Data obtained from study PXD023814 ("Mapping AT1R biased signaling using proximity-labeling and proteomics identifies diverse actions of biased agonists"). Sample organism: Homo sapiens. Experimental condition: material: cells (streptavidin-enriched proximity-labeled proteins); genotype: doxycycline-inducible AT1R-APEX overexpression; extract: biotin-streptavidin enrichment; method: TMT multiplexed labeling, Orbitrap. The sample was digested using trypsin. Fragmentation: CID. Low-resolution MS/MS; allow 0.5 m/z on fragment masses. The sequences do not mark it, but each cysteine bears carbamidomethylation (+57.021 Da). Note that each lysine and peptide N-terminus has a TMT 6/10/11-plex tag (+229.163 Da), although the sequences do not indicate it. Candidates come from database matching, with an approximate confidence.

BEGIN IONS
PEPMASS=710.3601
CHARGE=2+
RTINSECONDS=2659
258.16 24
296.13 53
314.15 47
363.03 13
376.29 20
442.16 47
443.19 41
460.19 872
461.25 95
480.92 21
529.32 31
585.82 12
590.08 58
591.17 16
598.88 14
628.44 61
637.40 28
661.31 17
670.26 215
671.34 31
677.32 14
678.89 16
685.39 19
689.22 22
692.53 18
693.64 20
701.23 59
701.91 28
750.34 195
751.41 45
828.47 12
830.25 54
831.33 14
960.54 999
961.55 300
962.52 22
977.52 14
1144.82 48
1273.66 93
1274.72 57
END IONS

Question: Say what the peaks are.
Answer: 258.16 = y2-H2O; 363.03 = y3; 442.16 = y4-H2O; 460.19 = y4; 461.25 = y4 13C; 590.08 = b3; 591.17 = b3 13C; 670.26 = y6; 671.34 = y6 13C; 701.23 = prec-H2O++; 750.34 = b4; 751.41 = b4 13C; 960.54 = b6; 961.55 = b6 13C; 1273.66 = b9; 1274.72 = b9 13C

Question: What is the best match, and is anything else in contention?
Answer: VNFCPLPSEQ - secure

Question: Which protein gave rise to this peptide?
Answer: Thyroid receptor-interacting protein 6 (TRIP6, Q15654), residues 44 to 53.

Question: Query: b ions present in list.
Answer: b3, b4, b6 and b9.

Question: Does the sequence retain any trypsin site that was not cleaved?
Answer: None present.

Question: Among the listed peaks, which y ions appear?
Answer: y3, y4 and y6.